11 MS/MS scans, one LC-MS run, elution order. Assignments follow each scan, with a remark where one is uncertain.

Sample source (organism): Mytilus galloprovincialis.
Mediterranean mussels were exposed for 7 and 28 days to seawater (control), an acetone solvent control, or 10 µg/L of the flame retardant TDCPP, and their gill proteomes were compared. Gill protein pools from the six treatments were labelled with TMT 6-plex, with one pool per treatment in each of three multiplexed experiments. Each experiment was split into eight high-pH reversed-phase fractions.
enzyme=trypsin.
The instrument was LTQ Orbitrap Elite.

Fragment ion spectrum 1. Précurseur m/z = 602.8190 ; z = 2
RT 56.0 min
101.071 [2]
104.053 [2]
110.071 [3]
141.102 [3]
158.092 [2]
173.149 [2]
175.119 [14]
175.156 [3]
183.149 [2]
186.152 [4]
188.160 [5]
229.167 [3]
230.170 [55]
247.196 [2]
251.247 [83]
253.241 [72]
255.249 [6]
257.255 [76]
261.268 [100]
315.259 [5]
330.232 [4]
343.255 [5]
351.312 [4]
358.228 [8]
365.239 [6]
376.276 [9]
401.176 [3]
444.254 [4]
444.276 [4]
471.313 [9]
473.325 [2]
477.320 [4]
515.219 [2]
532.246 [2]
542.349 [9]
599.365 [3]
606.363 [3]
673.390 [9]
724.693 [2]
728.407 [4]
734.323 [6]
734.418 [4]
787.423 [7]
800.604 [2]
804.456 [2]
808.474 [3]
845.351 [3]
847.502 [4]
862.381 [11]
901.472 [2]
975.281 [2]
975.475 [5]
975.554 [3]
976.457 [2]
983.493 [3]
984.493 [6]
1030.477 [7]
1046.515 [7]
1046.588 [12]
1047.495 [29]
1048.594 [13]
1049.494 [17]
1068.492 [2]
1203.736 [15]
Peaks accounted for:
ion	m/z
y1 +R	175.119
y4 +NNE	532.246
y6 +AM	734.323
y7 +Q	862.381
b1 +[+229.1629]-I	343.255
b2 +Q	471.313
b3 +A	542.349
b4 +M	673.390
b6 +NN	901.472
y1-NH3	158.092
y3-NH3	401.176
y4-NH3	515.219
y7-NH3	845.351
a1	315.259
Imm-Q	101.071
Imm-M	104.053
whole tag	230.170
Possible identities:
1) [+229.1629]-IQAMNNER, probable
Chemical formula: C46[13C]4H86N15[15N]O16S
Monoisotopic mass: 1203.6233 Da
Precursor mass error: +0.1 ppm
Backbone bonds with an ion: 6 of 7
From protein: Translin-associated factor X-interacting protein 1 N-terminal domain-containing protein (MGAL_10B065415, A0A8B6CKC8)
Protein positions: 216-223
Precursor neutral mass: 1203.623 Da
Stretches of unproven order: none

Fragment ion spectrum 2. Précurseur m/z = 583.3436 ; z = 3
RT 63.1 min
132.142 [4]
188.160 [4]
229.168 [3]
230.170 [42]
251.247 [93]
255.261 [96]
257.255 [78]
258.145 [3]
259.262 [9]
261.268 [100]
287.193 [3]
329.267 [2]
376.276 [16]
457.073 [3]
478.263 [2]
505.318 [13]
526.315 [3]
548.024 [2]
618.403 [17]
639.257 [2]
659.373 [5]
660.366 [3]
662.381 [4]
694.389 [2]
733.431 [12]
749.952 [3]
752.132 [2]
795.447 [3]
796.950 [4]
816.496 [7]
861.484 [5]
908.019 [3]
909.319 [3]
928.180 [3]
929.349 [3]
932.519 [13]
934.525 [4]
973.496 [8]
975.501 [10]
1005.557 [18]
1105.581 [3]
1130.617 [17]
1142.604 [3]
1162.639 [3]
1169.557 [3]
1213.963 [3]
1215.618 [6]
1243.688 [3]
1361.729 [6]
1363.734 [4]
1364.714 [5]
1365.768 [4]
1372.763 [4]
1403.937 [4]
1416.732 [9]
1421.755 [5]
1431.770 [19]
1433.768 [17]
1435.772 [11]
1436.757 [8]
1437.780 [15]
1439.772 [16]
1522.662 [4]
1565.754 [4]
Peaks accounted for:
ion	m/z
y1 +K[+229.1629]	376.276
y2 +E	505.318
y3 +I	618.403
y4 +D	733.431
y5 +Q	861.484
y6 +A	932.519
b1 +[+229.1629]-G	287.193
b4 +K[+229.1629]GD	816.496
b7 +AQD	1130.617
b8 +I	1243.688
b9 +E	1372.763
whole tag	230.170
Possible identities:
1) [+229.1629]-GK[+229.1629]GDAQDIEK[+229.1629], probable
Chemical formula: C67[13C]12H133N16[15N]3O24
Monoisotopic mass: 1747.0084 Da
Precursor mass error: +0.3 ppm
Backbone bonds with an ion: 7 of 9
From protein: Chaperonin GroEL (MGAL_10B065034, A0A8B6GSX9)
Protein positions: 358-367
Precursor neutral mass: 1747.009 Da
Stretches of unproven order: K2-D4

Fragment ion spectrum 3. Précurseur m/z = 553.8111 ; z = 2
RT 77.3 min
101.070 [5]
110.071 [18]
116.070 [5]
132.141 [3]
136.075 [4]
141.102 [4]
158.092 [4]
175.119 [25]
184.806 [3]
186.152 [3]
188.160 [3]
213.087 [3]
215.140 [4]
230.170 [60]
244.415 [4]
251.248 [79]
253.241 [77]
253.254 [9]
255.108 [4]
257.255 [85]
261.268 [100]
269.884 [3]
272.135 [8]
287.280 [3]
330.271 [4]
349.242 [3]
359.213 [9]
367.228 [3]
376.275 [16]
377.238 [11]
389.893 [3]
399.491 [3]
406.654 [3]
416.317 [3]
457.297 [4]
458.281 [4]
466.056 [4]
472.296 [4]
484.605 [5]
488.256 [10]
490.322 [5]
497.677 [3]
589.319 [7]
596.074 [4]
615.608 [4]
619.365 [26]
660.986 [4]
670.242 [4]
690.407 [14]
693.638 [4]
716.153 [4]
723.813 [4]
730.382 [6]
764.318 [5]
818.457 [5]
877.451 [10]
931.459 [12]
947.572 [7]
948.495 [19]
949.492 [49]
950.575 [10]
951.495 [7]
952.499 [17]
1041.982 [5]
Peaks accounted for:
ion	m/z
y1 +R	175.119
y4 +AQN	488.256
y6 +LE	730.382
b1 +[+229.1629]-F	377.238
b2 +L	490.322
b3 +E	619.365
b4 +A	690.407
b5 +Q	818.457
y1-NH3	158.092
y2-NH3	272.135
a1	349.242
Imm-Q	101.070
whole tag	230.170
Possible identities:
1) [+229.1629]-FLEAQNR, probable
Chemical formula: C46[13C]4H80N13[15N]O14
Monoisotopic mass: 1105.6083 Da
Precursor mass error: -0.6 ppm
Backbone bonds with an ion: 6 of 6
From protein: Neurofilament medium polypeptide (Neurofilament 3) (MGAL_10B066059, A0A8B6BJC2)
Protein positions: 127-133
Precursor neutral mass: 1105.608 Da
Stretches of unproven order: none

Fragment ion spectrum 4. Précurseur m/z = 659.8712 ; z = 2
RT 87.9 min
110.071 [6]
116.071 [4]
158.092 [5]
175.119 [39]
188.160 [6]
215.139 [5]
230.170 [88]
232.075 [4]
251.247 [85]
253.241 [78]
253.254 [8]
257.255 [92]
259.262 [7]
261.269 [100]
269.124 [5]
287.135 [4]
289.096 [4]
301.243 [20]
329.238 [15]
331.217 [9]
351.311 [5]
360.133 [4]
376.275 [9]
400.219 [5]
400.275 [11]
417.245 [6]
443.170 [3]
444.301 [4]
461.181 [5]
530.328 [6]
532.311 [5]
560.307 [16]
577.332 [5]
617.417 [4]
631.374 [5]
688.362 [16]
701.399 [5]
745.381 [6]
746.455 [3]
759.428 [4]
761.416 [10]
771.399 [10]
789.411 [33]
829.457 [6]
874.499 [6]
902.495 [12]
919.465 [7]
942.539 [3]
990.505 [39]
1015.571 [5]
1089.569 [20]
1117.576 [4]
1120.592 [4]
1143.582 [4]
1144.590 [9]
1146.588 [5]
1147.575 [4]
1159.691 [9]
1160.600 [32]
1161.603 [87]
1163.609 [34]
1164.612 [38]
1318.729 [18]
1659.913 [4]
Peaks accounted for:
ion	m/z
y1 +R	175.119
y3 +LE	417.245
y4 +I	530.328
y5 +T	631.374
y6 +Q	759.428
y7 +C[+57.0215]	919.465
y8 +A	990.505
b1 +[+229.1629]-V	329.238
b2 +A	400.275
b3 +C[+57.0215]	560.307
b4 +Q	688.362
b5 +T	789.411
b6 +I	902.495
b7 +L	1015.571
y1-NH3	158.092
y2-NH3	287.135
y3-NH3	400.219
b5-H2O	771.399
a1	301.243
a3	532.311
a5	761.416
a6	874.499
precursor	1318.729
internal-AC[+57.0215]Q	360.133
internal-AC[+57.0215]QT	461.181
whole tag	230.170
Possible identities:
1) [+229.1629]-VAC[+57.0215]QTILER, confident
Chemical formula: C53[13C]4H100N15[15N]O17S
Monoisotopic mass: 1317.7278 Da
Precursor mass error: +0.1 ppm
Backbone bonds with an ion: 8 of 8
From protein: Putative selenate reductase molybdopterin-binding subunit (MGAL_10B083158, A0A8B6D0K8)
Protein positions: 446-454
Precursor neutral mass: 1317.728 Da
Stretches of unproven order: none

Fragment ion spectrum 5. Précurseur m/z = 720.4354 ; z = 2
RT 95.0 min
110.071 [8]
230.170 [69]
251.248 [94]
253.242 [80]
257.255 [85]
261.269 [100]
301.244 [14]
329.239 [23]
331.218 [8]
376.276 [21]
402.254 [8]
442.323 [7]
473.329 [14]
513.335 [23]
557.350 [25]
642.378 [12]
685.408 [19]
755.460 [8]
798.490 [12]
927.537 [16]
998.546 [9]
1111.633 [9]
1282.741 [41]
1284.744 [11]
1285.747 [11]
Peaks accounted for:
ion	m/z
y1 +K[+229.1629]	376.276
y2 +H	513.335
y3 +E	642.378
y4 +L	755.460
y6 +DQ	998.546
y7 +I	1111.633
b1 +[+229.1629]-V	329.239
b2 +I	442.323
b3 +D	557.350
b4 +Q	685.408
b5 +L	798.490
b6 +E	927.537
a1	301.244
Imm-H	110.071
whole tag	230.170
Possible identities:
1) [+229.1629]-VIDQLEHK[+229.1629], confident
Chemical formula: C59[13C]8H112N14[15N]2O18
Monoisotopic mass: 1438.8550 Da
Precursor mass error: +0.9 ppm
Backbone bonds with an ion: 7 of 7
From protein: Rootletin (MGAL_10B030738, A0A8B6DTX0)
Protein positions: 706-713
Precursor neutral mass: 1438.856 Da
Stretches of unproven order: none

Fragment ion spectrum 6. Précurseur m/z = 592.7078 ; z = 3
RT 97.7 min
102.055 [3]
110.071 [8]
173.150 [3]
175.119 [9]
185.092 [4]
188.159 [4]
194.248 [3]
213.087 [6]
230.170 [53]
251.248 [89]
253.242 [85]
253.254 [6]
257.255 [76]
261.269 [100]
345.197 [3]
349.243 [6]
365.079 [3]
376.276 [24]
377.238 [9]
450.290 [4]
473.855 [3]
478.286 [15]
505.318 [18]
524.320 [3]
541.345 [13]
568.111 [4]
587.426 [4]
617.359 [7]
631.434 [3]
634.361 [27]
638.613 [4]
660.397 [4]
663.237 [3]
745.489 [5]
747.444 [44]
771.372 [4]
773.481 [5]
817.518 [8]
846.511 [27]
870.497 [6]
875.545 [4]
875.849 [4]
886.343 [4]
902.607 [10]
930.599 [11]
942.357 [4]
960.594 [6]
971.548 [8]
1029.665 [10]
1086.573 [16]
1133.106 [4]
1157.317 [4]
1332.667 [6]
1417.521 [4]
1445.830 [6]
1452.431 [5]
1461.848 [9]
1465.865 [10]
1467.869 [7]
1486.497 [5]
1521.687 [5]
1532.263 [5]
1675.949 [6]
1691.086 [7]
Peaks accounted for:
ion	m/z
y1 +K[+229.1629]	376.276
y2 +E	505.318
y3 +E	634.361
y4 +L	747.444
y5 +V	846.511
b1 +[+229.1629]-K[+229.1629]	587.426
b3 +ET	817.518
b4 +I	930.599
b5 +V	1029.665
a4	902.607
Imm-E	102.055
whole tag	230.170
Possible identities:
1) [+229.1629]-K[+229.1629]ETIVLEEK[+229.1629], confident
Chemical formula: C72[13C]12H145N14[15N]3O23
Monoisotopic mass: 1775.1013 Da
Precursor mass error: +0.2 ppm
Backbone bonds with an ion: 7 of 8
From protein: STE20-like kinase (MGAL_10B065022, A0A8B6CCH4)
Protein positions: 426-434
Precursor neutral mass: 1775.102 Da
Stretches of unproven order: E2-T3

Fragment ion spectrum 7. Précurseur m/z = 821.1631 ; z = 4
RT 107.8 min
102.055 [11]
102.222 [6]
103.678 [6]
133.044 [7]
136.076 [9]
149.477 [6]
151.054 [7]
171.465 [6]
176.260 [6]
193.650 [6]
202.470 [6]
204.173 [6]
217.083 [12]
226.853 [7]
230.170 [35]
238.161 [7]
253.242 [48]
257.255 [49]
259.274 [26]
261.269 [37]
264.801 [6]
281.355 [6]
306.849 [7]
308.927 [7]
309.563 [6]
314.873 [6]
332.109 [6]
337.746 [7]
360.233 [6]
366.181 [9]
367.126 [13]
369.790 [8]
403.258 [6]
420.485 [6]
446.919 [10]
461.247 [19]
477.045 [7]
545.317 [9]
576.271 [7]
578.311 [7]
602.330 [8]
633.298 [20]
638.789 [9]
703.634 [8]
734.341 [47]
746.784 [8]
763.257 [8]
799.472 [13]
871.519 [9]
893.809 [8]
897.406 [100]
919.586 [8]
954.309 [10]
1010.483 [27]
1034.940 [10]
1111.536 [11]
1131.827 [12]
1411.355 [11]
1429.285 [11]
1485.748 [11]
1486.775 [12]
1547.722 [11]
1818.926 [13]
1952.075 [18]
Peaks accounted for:
ion	m/z
y4	461.247
y5 +D	576.271
y6 +G	633.298
y7 +T	734.341
y8 +Y	897.406
y9 +I	1010.483
y10 +T	1111.536
internal-SED	332.109
Imm-E	102.055
Imm-C(cam)	133.044
Imm-Y	136.076
whole tag	230.170
Possible identities:
1) [+229.1629]-GHNK[+229.1629]PITAMALSEDC[+57.0215]STIYTGDQSAR, probable
Chemical formula: C132[13C]8H227N37[15N]2O47S2
Monoisotopic mass: 3280.6222 Da
Precursor mass error: +0.3 ppm
Backbone bonds with an ion: 7 of 25
From protein: Actin-interacting protein 1 (MGAL_10B076930, A0A8B6HDB4)
Protein positions: 318-343
Precursor neutral mass: 3280.623 Da
Stretches of unproven order: G1-S16, Q23-R26

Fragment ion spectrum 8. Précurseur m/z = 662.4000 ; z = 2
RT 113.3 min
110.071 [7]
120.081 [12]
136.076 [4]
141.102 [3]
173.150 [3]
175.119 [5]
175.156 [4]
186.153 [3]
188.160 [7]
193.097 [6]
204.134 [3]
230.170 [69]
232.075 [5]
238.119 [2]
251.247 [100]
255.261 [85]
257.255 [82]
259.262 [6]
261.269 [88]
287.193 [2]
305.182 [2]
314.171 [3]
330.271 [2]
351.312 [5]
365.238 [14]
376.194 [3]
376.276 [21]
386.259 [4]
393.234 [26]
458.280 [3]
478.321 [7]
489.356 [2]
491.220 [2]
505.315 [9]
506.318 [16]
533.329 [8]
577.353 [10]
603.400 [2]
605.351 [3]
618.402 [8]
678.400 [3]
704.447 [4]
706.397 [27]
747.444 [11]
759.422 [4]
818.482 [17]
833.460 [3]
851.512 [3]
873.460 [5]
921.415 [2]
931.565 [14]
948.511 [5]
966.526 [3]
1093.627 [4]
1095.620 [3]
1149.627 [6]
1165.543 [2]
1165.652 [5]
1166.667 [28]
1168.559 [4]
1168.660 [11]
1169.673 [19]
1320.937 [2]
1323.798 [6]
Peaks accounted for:
ion	m/z
y1 +K[+229.1629]	376.276
y2 +E	505.315
y3 +I	618.402
y4 +E	747.444
y5 +A	818.482
y6 +I	931.565
b1 +[+229.1629]-Y	393.234
b2 +I	506.318
b3 +A	577.353
b4 +E	706.397
a1	365.238
a2	478.321
a4	678.400
precursor	1323.798
internal-IAE	314.171
Imm-Y	136.076
whole tag	230.170
Possible identities:
1) [+229.1629]-YIAEIEK[+229.1629], confident
Chemical formula: C56[13C]8H104N10[15N]2O17
Monoisotopic mass: 1322.7851 Da
Precursor mass error: +0.2 ppm
Backbone bonds with an ion: 6 of 6
Precursor neutral mass: 1322.785 Da
Stretches of unproven order: none

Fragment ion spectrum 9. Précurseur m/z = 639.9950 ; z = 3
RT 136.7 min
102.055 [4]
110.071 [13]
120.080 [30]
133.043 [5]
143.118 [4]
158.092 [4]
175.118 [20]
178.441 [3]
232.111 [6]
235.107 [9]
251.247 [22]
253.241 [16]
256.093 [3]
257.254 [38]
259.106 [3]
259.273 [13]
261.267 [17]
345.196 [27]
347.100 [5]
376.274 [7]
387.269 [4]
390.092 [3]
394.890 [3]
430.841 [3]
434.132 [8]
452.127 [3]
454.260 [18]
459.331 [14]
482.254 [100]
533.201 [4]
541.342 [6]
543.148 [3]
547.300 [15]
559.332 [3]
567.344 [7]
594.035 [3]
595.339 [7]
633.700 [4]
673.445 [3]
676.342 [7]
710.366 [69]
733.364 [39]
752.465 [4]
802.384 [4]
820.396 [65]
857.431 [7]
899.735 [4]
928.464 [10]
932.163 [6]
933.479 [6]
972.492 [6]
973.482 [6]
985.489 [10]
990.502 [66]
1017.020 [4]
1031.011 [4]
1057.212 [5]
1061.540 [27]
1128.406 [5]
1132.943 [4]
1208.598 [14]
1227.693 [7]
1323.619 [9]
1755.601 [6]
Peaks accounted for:
ion	m/z
y1 +R	175.118
y3 +VL	387.269
y4 +C[+57.0215]	547.300
y5 +E	676.342
y6 +G	733.364
y7 +S	820.396
y8 +L	933.479
y9 +G	990.502
y10 +A	1061.540
y11 +F	1208.598
b1 +[+229.1629]-D	345.196
b2 +H	482.254
b3 +I	595.339
b4 +D	710.366
b5 +F	857.431
b6 +A	928.464
b7 +G	985.489
y1-NH3	158.092
y7-H2O	802.384
y9-H2O	972.492
y9-NH3	973.482
a2	454.260
a3	567.344
internal-GEC[+57.0215]	347.100
internal-SGEC[+57.0215]	434.132
Imm-E	102.055
Imm-H	110.071
Imm-F	120.080
Imm-C(cam)	133.043
Possible identities:
1) [+229.1629]-DHIDFAGLSGEC[+57.0215]VLR, confident
Chemical formula: C80[13C]4H133N22[15N]O26S
Monoisotopic mass: 1916.9617 Da
Precursor mass error: +0.7 ppm
Backbone bonds with an ion: 13 of 14
From protein: Purine nucleoside phosphorylase (MGAL_10B042013, A0A8B6BZ66)
Protein positions: 174-188
Precursor neutral mass: 1916.963 Da
Stretches of unproven order: V13-L14

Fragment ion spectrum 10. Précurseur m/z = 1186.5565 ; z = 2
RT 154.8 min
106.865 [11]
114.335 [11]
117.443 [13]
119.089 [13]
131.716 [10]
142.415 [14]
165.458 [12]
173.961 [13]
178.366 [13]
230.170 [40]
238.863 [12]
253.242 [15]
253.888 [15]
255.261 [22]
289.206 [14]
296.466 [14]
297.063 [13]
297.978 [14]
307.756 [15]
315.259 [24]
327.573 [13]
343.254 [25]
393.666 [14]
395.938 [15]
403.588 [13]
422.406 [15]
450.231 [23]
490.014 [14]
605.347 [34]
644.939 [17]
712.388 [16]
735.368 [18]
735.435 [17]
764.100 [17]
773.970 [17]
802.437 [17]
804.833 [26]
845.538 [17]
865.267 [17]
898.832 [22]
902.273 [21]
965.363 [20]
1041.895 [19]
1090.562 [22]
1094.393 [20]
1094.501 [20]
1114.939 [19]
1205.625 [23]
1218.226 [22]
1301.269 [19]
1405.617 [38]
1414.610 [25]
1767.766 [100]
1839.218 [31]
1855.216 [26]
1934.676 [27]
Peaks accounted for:
ion	m/z
y4	450.231
y16	1767.766
b1 +[+229.1629]-I	343.254
b3 +FD	605.347
a1	315.259
whole tag	230.170
Possible identities:
1) [+229.1629]-IFDPTMSVC[+57.0215]NVENADSSTR, possible
Precursor neutral mass: 2371.098 Da

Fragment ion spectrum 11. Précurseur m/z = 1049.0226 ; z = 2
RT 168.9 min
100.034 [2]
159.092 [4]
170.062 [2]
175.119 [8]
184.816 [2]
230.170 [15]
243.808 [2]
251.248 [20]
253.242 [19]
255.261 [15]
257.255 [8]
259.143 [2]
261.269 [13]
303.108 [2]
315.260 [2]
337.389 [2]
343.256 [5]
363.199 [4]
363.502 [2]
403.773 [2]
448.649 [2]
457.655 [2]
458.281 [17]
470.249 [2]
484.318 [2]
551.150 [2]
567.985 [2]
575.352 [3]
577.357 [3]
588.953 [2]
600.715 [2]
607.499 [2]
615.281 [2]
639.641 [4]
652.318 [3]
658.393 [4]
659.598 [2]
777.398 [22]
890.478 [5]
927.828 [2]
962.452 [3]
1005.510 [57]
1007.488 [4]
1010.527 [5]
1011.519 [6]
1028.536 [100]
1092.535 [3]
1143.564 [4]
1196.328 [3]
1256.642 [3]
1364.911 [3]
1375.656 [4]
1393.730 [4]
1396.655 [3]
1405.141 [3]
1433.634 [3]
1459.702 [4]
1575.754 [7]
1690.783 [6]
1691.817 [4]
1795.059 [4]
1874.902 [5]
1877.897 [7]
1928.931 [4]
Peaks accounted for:
ion	m/z
y1 +R	175.119
y3 +ST	363.199
y5 +IV	575.352
y10	1092.535
b1 +[+229.1629]-L	343.256
b2 +D	458.281
b5 +FGD	777.398
b6 +I	890.478
b7 +D	1005.510
b11	1375.656
y2-NH3	259.143
y6-CH4SO	658.393
y10-CH4SO	1028.536
y11-CH4SO	1143.564
y12-CH4SO	1256.642
y12-NH3^2	652.318
y15-CH4SO	1575.754
y16-CH4SO	1690.783
a1	315.260
a3	577.357
whole tag	230.170
Possible identities:
1) [+229.1629]-LDFGDIDPSGEM[+15.9949]IVSTR, confident
Chemical formula: C87[13C]4H146N21[15N]O32S
Monoisotopic mass: 2096.0299 Da
Precursor mass error: +0.4 ppm
Backbone bonds with an ion: 9 of 16
From protein: Arginine kinase (MGAL_10B039074, A0A8B6G3L2)
Protein positions: 124-140
Precursor neutral mass: 2096.031 Da
Stretches of unproven order: F3-D5, P8-E11, I13-V14, S15-T16